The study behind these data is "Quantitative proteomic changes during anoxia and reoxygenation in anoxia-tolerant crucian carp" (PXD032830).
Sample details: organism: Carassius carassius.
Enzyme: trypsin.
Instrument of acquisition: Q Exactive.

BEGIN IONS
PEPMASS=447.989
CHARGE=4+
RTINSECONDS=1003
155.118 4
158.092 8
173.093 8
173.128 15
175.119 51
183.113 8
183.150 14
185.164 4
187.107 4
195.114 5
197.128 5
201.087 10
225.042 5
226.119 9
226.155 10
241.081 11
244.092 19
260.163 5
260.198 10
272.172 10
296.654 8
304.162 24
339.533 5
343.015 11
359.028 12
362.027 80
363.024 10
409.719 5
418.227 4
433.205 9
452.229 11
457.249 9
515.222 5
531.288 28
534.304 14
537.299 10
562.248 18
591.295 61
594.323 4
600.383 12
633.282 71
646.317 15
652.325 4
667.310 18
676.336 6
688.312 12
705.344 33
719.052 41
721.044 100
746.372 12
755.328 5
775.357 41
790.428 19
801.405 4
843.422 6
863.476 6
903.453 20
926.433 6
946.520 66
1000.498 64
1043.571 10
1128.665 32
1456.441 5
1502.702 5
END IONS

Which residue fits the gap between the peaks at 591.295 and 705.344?
Measured gap 114.049 versus residue mass 114.043: a match to asparagine (N).

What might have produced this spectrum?
  RRYDNLKPIAEEER [confident]

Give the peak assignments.
633.282 [y5+], 946.520 [b7+], 591.295 [b4+], 175.119 [y1+], 705.344 [b5+], 304.162 [y2+], 562.248 [y4+], 746.372 [y6+], 688.312 [b5-NH3+], 1043.571 [b8+], 433.205 [y3+], 158.092 [y1-NH3+], 843.422 [y7+], 409.719 [b6++], 801.405 [b6-NH3+]

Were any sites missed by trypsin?
2 missed: after R1 and R2.

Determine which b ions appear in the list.
b4, b5, b6, b7 and b8.